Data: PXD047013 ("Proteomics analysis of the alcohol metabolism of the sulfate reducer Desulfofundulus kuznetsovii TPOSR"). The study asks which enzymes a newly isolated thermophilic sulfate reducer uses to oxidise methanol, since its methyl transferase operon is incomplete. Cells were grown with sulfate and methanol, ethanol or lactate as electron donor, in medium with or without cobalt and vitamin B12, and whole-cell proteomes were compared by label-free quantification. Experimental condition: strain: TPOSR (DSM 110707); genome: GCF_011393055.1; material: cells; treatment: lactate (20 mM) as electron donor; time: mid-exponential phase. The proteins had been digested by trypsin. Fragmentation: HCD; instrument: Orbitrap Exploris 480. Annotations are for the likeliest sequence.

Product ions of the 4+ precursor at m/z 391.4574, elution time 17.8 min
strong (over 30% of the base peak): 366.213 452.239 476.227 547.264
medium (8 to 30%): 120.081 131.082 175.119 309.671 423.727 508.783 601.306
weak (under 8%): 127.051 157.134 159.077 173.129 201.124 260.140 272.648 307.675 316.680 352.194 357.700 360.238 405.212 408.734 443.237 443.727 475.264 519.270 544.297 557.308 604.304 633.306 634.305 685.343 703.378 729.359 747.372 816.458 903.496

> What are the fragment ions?
y1: 175.119
y3: 405.212
y5++: 309.671
y6++: 366.213
y7++: 423.727
y8++: 452.239
y9++: 508.783
y10++: 544.297
b4: 476.227
b5: 547.264
y4-NH3++: 272.648
y5-NH3: 601.306
y6-NH3++: 357.700
y8-H2O++: 443.237
y8-NH3++: 443.727
a5: 519.270
imm F: 120.081

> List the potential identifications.
FRGDALGDIGRTER (prob. 99%)

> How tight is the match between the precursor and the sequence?
The computed m/z is 391.4563; the error is therefore +2.8 ppm.

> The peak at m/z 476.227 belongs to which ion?
The peak at m/z 476.227 is the ion b4, which here means the first 4 residues (FRGD), charge 1+.

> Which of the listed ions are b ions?
b4 and b5.